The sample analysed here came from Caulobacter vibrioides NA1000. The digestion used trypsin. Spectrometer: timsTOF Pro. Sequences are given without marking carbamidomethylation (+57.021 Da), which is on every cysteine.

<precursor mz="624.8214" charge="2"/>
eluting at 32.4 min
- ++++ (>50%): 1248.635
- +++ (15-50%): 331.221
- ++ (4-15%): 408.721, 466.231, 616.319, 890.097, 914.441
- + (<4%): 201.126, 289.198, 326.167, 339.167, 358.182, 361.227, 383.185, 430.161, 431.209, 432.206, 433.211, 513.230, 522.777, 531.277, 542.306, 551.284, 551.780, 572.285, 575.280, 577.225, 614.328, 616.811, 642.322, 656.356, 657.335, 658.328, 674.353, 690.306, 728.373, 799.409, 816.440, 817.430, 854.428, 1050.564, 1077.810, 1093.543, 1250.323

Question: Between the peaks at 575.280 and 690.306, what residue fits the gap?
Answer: The residue matching the gap of 115.026 is aspartate (D), residue mass 115.027.

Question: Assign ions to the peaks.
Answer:
331.221: y2 +RR
674.353: y5 +DLD
816.440: y7 +AA
408.721: y7(2+)
466.231: y8(2+) +D
522.777: y9(2+) +L
551.284: y10(2+) +G
433.211: b4
575.280: b6 +AA
690.306: b7 +D
542.306: y4-NH3
656.356: y5-H2O
657.335: y5-NH3
728.373: y6-NH3
799.409: y7-NH3
914.441: y8-NH3
616.319: prec-NH3(2+)
1248.635: prec

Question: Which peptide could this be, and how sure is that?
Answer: FGLDAADLDRR
Certainty: near certain

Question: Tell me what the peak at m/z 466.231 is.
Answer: The ion y8(2+) accounts for m/z 466.231: the last 8 residues (DAADLDRR), charge 2+.

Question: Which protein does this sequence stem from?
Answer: ATP-dependent protease subunit (CCNA_02072, A0A0H3C846), residues 236 to 246.

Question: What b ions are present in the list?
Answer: b4, b6 and b7.

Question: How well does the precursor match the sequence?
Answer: Calculation gives m/z 624.8202, hence an error of +1.9 ppm.